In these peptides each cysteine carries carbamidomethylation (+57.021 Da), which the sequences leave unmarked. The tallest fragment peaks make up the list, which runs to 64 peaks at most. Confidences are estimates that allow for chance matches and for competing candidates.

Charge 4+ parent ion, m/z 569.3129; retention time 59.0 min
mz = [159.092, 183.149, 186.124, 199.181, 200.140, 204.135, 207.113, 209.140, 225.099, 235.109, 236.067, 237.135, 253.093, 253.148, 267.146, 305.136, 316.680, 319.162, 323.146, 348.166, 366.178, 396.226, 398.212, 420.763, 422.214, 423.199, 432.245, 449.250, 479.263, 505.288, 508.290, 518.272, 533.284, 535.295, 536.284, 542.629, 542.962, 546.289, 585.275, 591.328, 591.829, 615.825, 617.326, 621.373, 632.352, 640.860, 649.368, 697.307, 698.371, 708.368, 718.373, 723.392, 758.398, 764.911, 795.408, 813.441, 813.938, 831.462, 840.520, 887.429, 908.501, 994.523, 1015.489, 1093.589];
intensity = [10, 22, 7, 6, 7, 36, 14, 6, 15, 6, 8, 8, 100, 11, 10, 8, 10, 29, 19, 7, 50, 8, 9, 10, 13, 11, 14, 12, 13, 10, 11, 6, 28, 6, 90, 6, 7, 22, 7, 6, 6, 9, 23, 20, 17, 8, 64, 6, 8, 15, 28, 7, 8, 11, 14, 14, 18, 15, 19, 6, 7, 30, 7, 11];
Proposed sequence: DHILGLPIGQHVYLTANIDGK
Conf.: confident, 99%
Next best: none close
Mods: none | Formula: C103H164N28O30 | Calculated monoisotopic mass: 2273.2168 Da | Share of listed intensity explained: 75% | Order taken from the database: D1-H2, G9-Q10, G20-K21
Annotated peaks: 253.09 -> b2, 536.28 -> b5, 649.37 -> b6, 366.18 -> b3, 204.14 -> y2, 994.52 -> y9, 319.16 -> y3, 533.28 -> internal PIGQH, 718.37 -> y7, 617.33 -> y6, 546.29 -> y5, 621.37 -> a6, 323.15 -> internal GQH, 813.94 -> y15^2+i, 632.35 -> b12-17^2, 708.37 -> y13^2, 225.10 -> a2, 831.46 -> y8, 432.25 -> y4, 813.44 -> y15^2, 479.26 -> b4, 422.21 -> internal GQHV, 508.29 -> a5, 764.91 -> y14^2, 1093.59 -> y10, 615.83 -> y11^2, 396.23 -> internal PIGQ, 640.86 -> b12^2, 237.14 -> internal HV, 542.96 -> y15^3+i, 348.17 -> b3-18, 186.12 -> y2-18, 518.27 -> b5-18, 591.83 -> b11^2+i, 591.33 -> b11^2, 542.63 -> y15^3, 209.14 -> internal HV-28

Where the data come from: Digestion protease: trypsin. Peptides were fragmented with HCD.